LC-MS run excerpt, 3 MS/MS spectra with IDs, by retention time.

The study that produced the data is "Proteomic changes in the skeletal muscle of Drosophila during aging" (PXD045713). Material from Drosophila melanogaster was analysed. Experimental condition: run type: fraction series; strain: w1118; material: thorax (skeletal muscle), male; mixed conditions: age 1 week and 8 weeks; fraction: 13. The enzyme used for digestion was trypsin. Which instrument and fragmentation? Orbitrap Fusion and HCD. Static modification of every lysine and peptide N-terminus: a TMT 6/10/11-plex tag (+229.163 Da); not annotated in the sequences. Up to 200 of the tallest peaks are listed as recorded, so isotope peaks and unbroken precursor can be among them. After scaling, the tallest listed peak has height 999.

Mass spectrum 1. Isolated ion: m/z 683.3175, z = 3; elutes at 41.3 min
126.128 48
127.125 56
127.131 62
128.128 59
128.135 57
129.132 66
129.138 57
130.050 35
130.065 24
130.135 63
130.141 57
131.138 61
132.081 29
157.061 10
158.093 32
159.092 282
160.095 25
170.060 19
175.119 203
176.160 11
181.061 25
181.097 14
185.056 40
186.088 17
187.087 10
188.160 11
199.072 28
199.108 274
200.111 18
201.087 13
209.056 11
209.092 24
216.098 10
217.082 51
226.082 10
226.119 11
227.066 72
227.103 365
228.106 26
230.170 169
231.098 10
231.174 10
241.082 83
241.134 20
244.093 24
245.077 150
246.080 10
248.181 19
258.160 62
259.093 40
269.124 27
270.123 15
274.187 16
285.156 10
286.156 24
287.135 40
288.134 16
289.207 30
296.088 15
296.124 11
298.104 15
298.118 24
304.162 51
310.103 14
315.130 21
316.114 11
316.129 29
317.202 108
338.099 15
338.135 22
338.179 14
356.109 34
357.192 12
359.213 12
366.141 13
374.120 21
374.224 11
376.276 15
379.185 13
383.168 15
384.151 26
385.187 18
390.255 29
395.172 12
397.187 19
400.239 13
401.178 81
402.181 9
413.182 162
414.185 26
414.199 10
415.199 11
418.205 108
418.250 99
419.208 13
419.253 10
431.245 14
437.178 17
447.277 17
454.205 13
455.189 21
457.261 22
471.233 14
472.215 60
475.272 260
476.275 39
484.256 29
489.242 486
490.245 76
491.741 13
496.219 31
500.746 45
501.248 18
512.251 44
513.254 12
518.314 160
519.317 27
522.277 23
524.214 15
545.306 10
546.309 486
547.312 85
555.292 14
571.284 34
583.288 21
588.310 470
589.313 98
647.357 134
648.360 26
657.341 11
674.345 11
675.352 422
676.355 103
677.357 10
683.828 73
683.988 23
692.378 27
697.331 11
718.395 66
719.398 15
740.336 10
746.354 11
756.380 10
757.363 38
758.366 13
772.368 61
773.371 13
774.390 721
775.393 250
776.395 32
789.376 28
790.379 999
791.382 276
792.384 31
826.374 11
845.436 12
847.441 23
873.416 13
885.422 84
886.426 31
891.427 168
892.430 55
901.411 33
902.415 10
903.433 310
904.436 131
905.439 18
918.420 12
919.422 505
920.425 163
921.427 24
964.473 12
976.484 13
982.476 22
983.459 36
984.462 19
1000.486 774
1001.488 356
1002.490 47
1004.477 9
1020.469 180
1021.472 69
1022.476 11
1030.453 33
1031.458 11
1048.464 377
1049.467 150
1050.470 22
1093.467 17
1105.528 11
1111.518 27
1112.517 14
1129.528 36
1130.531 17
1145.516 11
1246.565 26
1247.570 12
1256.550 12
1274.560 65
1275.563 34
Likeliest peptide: STGAEDEEPEWVANER - 99%
Precursor error: -1.3 ppm
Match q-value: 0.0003
Protein match: Reticulocalbin-3 (scf, Q9W0H8)
Observed mass: 2046.931 Da
Identified fragments:
  175.12 y1 +R
  304.16 y2 +E
  418.21 y3 +N
  489.24 y4 +A
  588.31 y5 +V
  774.39 y6 +W
  903.43 y7 +E
  1000.49 y8 +P
  500.75 y8^2+
  1129.53 y9 +E
  317.20 b1 +S
  418.25 b2 +T
  475.27 b3 +G
  546.31 b4 +A
  675.35 b5 +E
  790.38 b6 +D
  919.42 b7 +E
  1048.46 b8 +E
  1145.52 b9 +P
  1274.56 b10 +E
  158.09 y1-NH3
  287.14 y2-NH3
  401.18 y3-NH3
  471.23 y4-H2O
  472.22 y4-NH3
  571.28 y5-NH3
  756.38 y6-H2O
  757.36 y6-NH3
  379.19 y6-NH3^2+
  885.42 y7-H2O
  982.48 y8-H2O
  983.46 y8-NH3
  491.74 y8-H2O^2+
  1111.52 y9-H2O
  400.24 b2-H2O
  457.26 b3-H2O
  657.34 b5-H2O
  772.37 b6-H2O
  901.41 b7-H2O
  1030.45 b8-H2O
  1256.55 b10-H2O
  289.21 a1
  390.26 a2
  447.28 a3
  518.31 a4
  647.36 a5
  891.43 a7
  1020.47 a8
  1246.57 a10
  186.09 internal-AN
  199.11 internal-EP-CO
  201.09 internal-AE
  209.09 internal-EP-H2O
  216.10 internal-NE-CO
  217.08 internal-ED-CO
  226.08 internal-NE-H2O
  227.07 internal-ED-H2O
  227.10 internal-EP
  231.10 internal-EE-CO
  241.08 internal-EE-H2O
  244.09 internal-NE
  245.08 internal-ED
  258.16 internal-WV-CO
  259.09 internal-EE
  285.16 internal-VAN
  286.16 internal-WV
  288.13 internal-EW-CO
  298.10 internal-AED-H2O
  298.12 internal-EW-H2O
  315.13 internal-ANE
  316.11 internal-AED
  316.13 internal-EW
  356.11 internal-EDE-H2O
  357.19 internal-WVA
  374.12 internal-EDE
  395.17 internal-PEW-H2O
  397.19 internal-EWV-H2O
  413.18 internal-PEW
  414.20 internal-VANE
  415.20 internal-EWV
  512.25 internal-PEWV
  583.29 internal-PEWVA
  697.33 internal-PEWVAN
  159.09 Imm-W
  230.17 tag ion
  126.13 reporter ion
  127.13 reporter ion
  127.13 reporter ion
  128.13 reporter ion
  128.14 reporter ion
  129.13 reporter ion
  129.14 reporter ion
  130.14 reporter ion
  130.14 reporter ion
  131.14 reporter ion
  160.10 Imm-W isotope
  200.11 internal-EP-CO isotope
  228.11 internal-EP isotope
  231.17 tag ion isotope
  246.08 internal-ED isotope
  402.18 y3-NH3 isotope
  414.19 internal-PEW isotope
  419.21 y3 isotope
  419.25 b2 isotope
  476.28 b3 isotope
  490.25 y4 isotope
  501.25 y8^2+ isotope
  513.25 internal-PEWV isotope
  519.32 a4 isotope
  547.31 b4 isotope
  589.31 y5 isotope
  648.36 a5 isotope
  676.36 b5 isotope
  677.36 b5 2nd isotope
  758.37 y6-NH3 isotope
  773.37 b6-H2O isotope
  775.39 y6 isotope
  776.40 y6 2nd isotope
  791.38 b6 isotope
  792.38 b6 2nd isotope
  886.43 y7-H2O isotope
  892.43 a7 isotope
  902.42 b7-H2O isotope
  904.44 y7 isotope
  905.44 y7 2nd isotope
  920.43 b7 isotope
  921.43 b7 2nd isotope
  984.46 y8-NH3 isotope
  1001.49 y8 isotope
  1002.49 y8 2nd isotope
  1021.47 a8 isotope
  1022.48 a8 2nd isotope
  1031.46 b8-H2O isotope
  1049.47 b8 isotope
  1050.47 b8 2nd isotope
  1112.52 y9-H2O isotope
  1130.53 y9 isotope
  1247.57 a10 isotope
  1275.56 b10 isotope

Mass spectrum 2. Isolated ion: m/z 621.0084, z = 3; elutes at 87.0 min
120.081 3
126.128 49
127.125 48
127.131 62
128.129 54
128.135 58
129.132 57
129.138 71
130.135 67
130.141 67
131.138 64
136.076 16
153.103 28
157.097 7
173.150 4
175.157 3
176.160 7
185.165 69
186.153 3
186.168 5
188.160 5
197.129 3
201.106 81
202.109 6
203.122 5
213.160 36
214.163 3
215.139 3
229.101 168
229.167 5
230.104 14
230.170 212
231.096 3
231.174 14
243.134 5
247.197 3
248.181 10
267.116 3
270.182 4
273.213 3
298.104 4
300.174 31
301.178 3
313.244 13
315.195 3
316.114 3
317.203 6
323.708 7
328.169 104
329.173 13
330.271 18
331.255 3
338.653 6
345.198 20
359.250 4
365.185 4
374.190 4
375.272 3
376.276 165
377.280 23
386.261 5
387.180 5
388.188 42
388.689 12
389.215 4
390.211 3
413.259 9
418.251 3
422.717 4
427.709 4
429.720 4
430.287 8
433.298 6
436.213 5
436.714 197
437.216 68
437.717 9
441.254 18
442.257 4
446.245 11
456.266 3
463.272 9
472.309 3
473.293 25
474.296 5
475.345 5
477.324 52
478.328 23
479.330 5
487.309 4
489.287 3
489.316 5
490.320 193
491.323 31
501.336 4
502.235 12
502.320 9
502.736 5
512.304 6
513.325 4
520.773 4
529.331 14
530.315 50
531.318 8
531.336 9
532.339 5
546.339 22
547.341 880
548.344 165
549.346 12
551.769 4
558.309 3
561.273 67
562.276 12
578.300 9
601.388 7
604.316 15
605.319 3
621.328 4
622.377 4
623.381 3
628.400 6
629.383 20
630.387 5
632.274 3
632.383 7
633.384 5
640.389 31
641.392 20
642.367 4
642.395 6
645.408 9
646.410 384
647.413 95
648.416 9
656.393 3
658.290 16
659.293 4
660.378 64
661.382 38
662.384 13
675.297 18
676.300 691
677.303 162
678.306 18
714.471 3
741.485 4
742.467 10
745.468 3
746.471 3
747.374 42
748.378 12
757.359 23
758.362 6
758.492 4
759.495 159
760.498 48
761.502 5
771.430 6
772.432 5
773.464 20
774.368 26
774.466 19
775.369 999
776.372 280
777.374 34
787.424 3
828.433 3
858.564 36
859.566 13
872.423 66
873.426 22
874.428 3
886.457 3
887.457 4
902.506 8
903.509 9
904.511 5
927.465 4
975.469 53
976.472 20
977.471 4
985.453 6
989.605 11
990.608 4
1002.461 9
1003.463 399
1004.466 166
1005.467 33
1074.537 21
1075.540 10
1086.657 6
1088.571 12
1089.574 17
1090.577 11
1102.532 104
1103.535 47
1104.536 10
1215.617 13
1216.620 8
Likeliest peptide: DTDDVPMVLVGNK - 99%
Precursor error: -1.9 ppm
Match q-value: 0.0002
Protein match: Ras-related protein Rap1 (Rap1, P08645)
Observed mass: 1860.003 Da
Identified fragments:
  376.28 y1 +K
  490.32 y2 +N
  547.34 y3 +G
  646.41 y4 +V
  323.71 y4^2+
  759.50 y5 +L
  858.56 y6 +V
  989.61 y7 +M
  1086.66 y8 +P
  345.20 b1 +D
  446.25 b2 +T
  561.27 b3 +D
  676.30 b4 +D
  775.37 b5 +V
  872.42 b6 +P
  1003.46 b7 +M
  1102.53 b8 +V
  1215.62 b9 +L
  359.25 y1-NH3
  472.31 y2-H2O
  473.29 y2-NH3
  529.33 y3-H2O
  530.32 y3-NH3
  628.40 y4-H2O
  629.38 y4-NH3
  315.20 y4-NH3^2+
  742.47 y5-NH3
  642.37 y10-NH3^2+
  658.29 b4-H2O
  757.36 b5-H2O
  985.45 b7-H2O
  317.20 a1
  418.25 a2
  747.37 a5
  975.47 a7
  1074.54 a8
  157.10 internal-VG
  185.17 internal-VL-CO
  197.13 internal-VP
  201.11 internal-PM-CO
  213.16 internal-VL
  229.10 internal-PM
  270.18 internal-LVG
  328.17 internal-VPM
  441.25 internal-PMVL
  230.17 tag ion
  126.13 reporter ion
  127.13 reporter ion
  127.13 reporter ion
  128.13 reporter ion
  128.14 reporter ion
  129.13 reporter ion
  129.14 reporter ion
  130.14 reporter ion
  130.14 reporter ion
  131.14 reporter ion
  186.17 internal-VL-CO isotope
  202.11 internal-PM-CO isotope
  214.16 internal-VL isotope
  230.10 internal-PM isotope
  231.17 tag ion isotope
  329.17 internal-VPM isotope
  377.28 y1 isotope
  442.26 internal-PMVL isotope
  474.30 y2-NH3 isotope
  491.32 y2 isotope
  531.32 y3-NH3 isotope
  548.34 y3 isotope
  549.35 y3 2nd isotope
  562.28 b3 isotope
  630.39 y4-NH3 isotope
  647.41 y4 isotope
  648.42 y4 2nd isotope
  659.29 b4-H2O isotope
  677.30 b4 isotope
  678.31 b4 2nd isotope
  748.38 a5 isotope
  758.36 b5-H2O isotope
  760.50 y5 isotope
  761.50 y5 2nd isotope
  776.37 b5 isotope
  777.37 b5 2nd isotope
  859.57 y6 isotope
  873.43 b6 isotope
  874.43 b6 2nd isotope
  976.47 a7 isotope
  977.47 a7 2nd isotope
  990.61 y7 isotope
  1004.47 b7 isotope
  1005.47 b7 2nd isotope
  1075.54 a8 isotope
  1103.54 b8 isotope
  1104.54 b8 2nd isotope
  1216.62 b9 isotope
Probable co-eluting peptide: SLTEIEADMYTK [z=3] - b2 430.29, y2 477.32, b3 531.34, y3 640.39, b4 660.38, y4 771.43, b5 773.46, y5 886.46, b6 902.51, b8 1088.57

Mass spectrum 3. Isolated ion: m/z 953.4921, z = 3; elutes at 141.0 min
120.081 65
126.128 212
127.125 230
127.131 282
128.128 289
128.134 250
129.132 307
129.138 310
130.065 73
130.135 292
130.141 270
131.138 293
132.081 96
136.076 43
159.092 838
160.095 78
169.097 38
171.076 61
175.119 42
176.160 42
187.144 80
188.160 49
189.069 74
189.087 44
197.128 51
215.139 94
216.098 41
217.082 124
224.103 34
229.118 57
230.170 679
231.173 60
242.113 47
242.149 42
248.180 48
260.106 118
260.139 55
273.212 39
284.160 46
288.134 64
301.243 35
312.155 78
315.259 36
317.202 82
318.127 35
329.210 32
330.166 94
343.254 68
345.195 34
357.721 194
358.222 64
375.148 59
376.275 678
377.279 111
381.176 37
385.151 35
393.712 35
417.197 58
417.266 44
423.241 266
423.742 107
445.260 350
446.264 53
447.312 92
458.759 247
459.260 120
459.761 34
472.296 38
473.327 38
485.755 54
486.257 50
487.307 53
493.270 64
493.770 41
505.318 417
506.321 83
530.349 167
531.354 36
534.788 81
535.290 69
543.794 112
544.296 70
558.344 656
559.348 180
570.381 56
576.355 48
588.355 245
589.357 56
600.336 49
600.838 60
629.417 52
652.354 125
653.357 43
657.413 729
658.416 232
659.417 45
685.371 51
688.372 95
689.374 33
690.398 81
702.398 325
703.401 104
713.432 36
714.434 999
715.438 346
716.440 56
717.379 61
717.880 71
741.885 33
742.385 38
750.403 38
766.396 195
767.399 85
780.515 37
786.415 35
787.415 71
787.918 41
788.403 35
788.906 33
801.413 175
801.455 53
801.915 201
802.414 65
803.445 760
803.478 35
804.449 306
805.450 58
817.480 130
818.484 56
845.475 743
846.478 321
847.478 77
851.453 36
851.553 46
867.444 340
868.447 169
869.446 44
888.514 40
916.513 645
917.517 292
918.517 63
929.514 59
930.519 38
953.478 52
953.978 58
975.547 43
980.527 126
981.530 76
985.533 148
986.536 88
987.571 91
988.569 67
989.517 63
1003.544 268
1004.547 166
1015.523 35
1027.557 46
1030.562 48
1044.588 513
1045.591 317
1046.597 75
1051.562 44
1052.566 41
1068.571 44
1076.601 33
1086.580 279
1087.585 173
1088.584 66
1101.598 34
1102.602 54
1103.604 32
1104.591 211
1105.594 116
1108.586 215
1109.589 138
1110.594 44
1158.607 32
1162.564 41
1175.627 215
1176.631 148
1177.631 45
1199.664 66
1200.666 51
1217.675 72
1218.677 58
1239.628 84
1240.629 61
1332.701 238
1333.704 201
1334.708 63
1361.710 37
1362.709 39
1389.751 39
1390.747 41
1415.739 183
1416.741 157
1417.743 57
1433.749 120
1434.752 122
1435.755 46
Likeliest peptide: SQIVGMASTLDTWMGAITNM(+15.99)EK - 99%
Precursor error: +4.0 ppm
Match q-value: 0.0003
Observed mass: 2857.454 Da
Identified fragments:
  376.28 y1 +K
  505.32 y2 +E
  652.35 y3 +M(+15.99)
  766.40 y4 +N
  867.44 y5 +T
  980.53 y6 +I
  1051.56 y7 +A
  1108.59 y8 +G
  1239.63 y9 +M
  317.20 b1 +S
  445.26 b2 +Q
  558.34 b3 +I
  657.41 b4 +V
  714.43 b5 +G
  845.48 b6 +M
  916.51 b7 +A
  1003.54 b8 +S
  1104.59 b9 +T
  1217.68 b10 +L
  1332.70 b11 +D
  1433.75 b12 +T
  487.31 y2-H2O
  588.36 y3-CH4SO
  702.40 y4-CH4SO
  803.45 y5-CH4SO
  987.57 y7-CH4SO
  1044.59 y8-CH4SO
  1175.63 y9-CH4SO
  1361.71 y10-CH4SO
  985.53 b8-H2O
  1086.58 b9-H2O
  1199.66 b10-H2O
  1415.74 b12-H2O
  417.27 a2
  530.35 a3
  629.42 a4
  817.48 a6
  888.51 a7
  975.55 a8
  1076.60 a9
  171.08 internal-ST-H2O
  187.14 internal-TL-CO
  189.07 internal-GM
  189.09 internal-ST
  197.13 internal-TL-H2O
  215.14 internal-TL
  216.10 internal-TN
  217.08 internal-DT
  229.12 internal-LD
  242.15 internal-QI
  260.11 internal-GMA
  260.14 internal-TW-CO
  288.13 internal-TW
  312.16 internal-TLD-H2O
  318.13 internal-WM
  330.17 internal-TLD
  375.15 internal-WMG
  417.20 internal-STLD
  159.09 Imm-W
  230.17 tag ion
  126.13 reporter ion
  127.13 reporter ion
  127.13 reporter ion
  128.13 reporter ion
  128.13 reporter ion
  129.13 reporter ion
  129.14 reporter ion
  130.14 reporter ion
  130.14 reporter ion
  131.14 reporter ion
  160.10 Imm-W isotope
  231.17 tag ion isotope
  377.28 y1 isotope
  446.26 b2 isotope
  506.32 y2 isotope
  531.35 a3 isotope
  559.35 b3 isotope
  589.36 y3-CH4SO isotope
  653.36 y3 isotope
  658.42 b4 isotope
  659.42 b4 2nd isotope
  703.40 y4-CH4SO isotope
  715.44 b5 isotope
  716.44 b5 2nd isotope
  767.40 y4 isotope
  804.45 y5-CH4SO isotope
  805.45 y5-CH4SO 2nd isotope
  818.48 a6 isotope
  846.48 b6 isotope
  847.48 b6 2nd isotope
  868.45 y5 isotope
  869.45 y5 2nd isotope
  917.52 b7 isotope
  918.52 b7 2nd isotope
  981.53 y6 isotope
  986.54 b8-H2O isotope
  988.57 y7-CH4SO isotope
  1004.55 b8 isotope
  1045.59 y8-CH4SO isotope
  1046.60 y8-CH4SO 2nd isotope
  1052.57 y7 isotope
  1087.59 b9-H2O isotope
  1088.58 b9-H2O 2nd isotope
  1105.59 b9 isotope
  1109.59 y8 isotope
  1110.59 y8 2nd isotope
  1176.63 y9-CH4SO isotope
  1177.63 y9-CH4SO 2nd isotope
  1200.67 b10-H2O isotope
  1218.68 b10 isotope
  1240.63 y9 isotope
  1333.70 b11 isotope
  1334.71 b11 2nd isotope
  1362.71 y10-CH4SO isotope
  1416.74 b12-H2O isotope
  1417.74 b12-H2O 2nd isotope
  1434.75 b12 isotope
  1435.76 b12 2nd isotope